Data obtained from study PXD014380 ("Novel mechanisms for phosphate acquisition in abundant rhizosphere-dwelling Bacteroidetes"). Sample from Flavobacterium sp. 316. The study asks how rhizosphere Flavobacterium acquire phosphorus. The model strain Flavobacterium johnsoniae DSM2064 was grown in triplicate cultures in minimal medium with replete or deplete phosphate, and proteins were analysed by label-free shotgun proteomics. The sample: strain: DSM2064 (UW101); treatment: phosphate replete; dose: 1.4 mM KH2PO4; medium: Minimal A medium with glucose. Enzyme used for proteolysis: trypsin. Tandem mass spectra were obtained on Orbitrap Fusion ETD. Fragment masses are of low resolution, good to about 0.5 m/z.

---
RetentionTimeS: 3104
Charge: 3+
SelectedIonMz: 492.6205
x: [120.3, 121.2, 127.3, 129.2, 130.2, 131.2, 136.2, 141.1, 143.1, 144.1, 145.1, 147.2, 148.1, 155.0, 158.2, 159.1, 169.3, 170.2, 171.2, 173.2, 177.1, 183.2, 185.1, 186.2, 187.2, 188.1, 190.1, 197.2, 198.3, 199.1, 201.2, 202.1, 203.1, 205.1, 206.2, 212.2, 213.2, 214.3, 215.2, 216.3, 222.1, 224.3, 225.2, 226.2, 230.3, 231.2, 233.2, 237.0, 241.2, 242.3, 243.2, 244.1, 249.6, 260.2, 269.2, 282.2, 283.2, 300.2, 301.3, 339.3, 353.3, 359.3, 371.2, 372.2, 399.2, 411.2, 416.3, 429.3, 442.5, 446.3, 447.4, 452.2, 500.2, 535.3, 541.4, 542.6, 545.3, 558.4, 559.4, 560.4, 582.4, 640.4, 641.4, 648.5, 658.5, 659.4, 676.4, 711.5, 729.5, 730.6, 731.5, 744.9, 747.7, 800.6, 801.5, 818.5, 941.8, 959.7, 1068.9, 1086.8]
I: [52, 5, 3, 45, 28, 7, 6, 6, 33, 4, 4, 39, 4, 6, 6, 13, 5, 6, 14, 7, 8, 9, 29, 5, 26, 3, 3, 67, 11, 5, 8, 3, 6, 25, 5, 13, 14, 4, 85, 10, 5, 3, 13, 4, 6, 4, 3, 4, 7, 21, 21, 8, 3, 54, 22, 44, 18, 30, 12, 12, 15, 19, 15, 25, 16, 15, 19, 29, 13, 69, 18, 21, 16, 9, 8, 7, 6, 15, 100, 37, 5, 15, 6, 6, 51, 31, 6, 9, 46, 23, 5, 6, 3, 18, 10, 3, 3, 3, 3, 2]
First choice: EIFGAGTAAVISVIK
Assignment confidence: 99%
Modified residues: none; Molecular formula: C68H114N16O20; Error: +0.1 ppm; Intensity explained: 50%; Bond coverage: 10 of 14; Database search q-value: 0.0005; Order not shown by the fragments: E1-I2, G4-T7
Peaks accounted for: 120.3 is imm. F, 129.2 is y1-H2O, 147.2 is y1, 215.2 is a2, 225.2 is b2-H2O, 242.3 is y2-H2O, 243.2 is b2, 260.2 is y2, 359.3 is y3, 372.2 is b3-H2O, 429.3 is b4-H2O or y4-NH3, 442.5 is y9-H2O 2+, 446.3 is y4, 447.4 is y4 isotope, 541.4 is y5-H2O, 559.4 is y5, 560.4 is y5 isotope, 640.4 is y6-H2O, 658.5 is y6, 676.4 is b7, 729.5 is y7, 730.6 is y7 isotope, 800.6 is y8, 801.5 is y8 isotope, 818.5 is b9, 1086.8 is y12